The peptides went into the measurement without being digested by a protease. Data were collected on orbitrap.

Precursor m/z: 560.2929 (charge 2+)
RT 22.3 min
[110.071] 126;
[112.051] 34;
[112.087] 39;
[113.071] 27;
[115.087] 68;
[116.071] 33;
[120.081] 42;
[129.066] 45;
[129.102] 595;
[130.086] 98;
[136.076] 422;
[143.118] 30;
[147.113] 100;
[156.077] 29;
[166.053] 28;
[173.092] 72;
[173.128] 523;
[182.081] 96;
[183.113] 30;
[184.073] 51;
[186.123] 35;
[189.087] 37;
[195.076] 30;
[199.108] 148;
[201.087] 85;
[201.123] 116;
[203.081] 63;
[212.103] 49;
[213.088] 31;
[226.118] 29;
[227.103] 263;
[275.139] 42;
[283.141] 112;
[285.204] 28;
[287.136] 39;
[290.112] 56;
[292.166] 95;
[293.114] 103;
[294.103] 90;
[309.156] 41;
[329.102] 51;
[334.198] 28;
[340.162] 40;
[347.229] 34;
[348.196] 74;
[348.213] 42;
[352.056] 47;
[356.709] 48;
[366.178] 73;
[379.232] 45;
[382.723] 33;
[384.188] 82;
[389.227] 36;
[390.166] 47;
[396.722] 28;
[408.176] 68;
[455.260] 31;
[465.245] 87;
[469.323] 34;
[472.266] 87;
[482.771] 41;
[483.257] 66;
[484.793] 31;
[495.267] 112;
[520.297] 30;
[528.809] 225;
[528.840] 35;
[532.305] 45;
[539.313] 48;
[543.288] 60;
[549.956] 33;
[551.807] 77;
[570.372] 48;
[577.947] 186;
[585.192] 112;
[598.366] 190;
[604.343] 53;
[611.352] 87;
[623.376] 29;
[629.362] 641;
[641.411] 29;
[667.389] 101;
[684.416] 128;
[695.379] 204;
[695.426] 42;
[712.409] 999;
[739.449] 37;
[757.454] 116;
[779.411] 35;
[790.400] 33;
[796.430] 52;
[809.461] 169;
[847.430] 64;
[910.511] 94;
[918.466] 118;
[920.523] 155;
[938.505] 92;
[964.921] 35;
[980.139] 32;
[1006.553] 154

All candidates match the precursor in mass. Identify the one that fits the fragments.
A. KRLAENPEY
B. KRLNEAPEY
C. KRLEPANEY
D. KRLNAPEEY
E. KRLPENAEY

The answer is A.

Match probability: 0.99
Peak assignments:
  182.08 y1
  408.18 y3
  285.20 b2
  469.32 b4
  598.37 b5
  712.41 b6
  356.71 b6^2+
  809.46 b7
  938.51 b8
  293.11 y2-H2O
  390.17 y3-H2O
  695.38 b6-NH3
  348.20 b6-NH3^2+
  396.72 b7-NH3^2+
  570.37 a5
  684.42 a6
  910.51 a8
  112.09 immonium R-NH3
  136.08 immonium Y